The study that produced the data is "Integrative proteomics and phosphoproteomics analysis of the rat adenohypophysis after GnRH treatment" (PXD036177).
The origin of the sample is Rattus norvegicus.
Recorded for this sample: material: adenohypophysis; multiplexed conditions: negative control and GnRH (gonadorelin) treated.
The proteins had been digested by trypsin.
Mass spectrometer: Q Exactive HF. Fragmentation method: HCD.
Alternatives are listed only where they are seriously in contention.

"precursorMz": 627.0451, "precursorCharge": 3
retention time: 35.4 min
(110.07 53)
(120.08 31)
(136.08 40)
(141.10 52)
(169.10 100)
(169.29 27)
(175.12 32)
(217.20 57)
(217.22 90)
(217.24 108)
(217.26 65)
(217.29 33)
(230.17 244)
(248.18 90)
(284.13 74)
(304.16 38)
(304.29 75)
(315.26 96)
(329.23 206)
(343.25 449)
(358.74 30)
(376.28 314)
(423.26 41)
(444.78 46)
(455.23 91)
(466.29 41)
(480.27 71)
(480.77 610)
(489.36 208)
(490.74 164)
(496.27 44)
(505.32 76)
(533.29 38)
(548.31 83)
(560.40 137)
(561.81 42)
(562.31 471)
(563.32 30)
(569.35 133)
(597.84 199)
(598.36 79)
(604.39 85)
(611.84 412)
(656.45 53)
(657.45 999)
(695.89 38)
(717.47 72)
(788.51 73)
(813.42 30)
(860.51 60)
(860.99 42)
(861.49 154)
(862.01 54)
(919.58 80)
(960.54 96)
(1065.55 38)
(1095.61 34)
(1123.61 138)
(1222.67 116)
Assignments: 136.08 immonium Y, 141.10 PA-CO internal, 169.10 PA internal, 230.17 whole tag, 329.23 y4^2+, 358.74 b2^2+, 376.28 y1, 423.26 b3^2+, 480.77 b4^2+, 489.36 y2, 560.40 y3, 562.31 b5^2+, 611.84 b6^2+, 657.45 y4, 695.89 b8^2+, 919.58 y6, 960.54 b4, 1095.61 a5, 1123.61 b5, 1222.67 b6
Suggested sequence: (+229.16)-K(+229.16)EEDYVPALK(+229.16) (prob. 0.99)
Chemical formula: C78[13C]12H146N15[15N]3O24; Monoisotopic mass: 1878.1071 Da; Error: +3.4 ppm; Explained intensity: 58%; Observed mass: 1878.113 Da; Order not shown by the fragments: K1-E2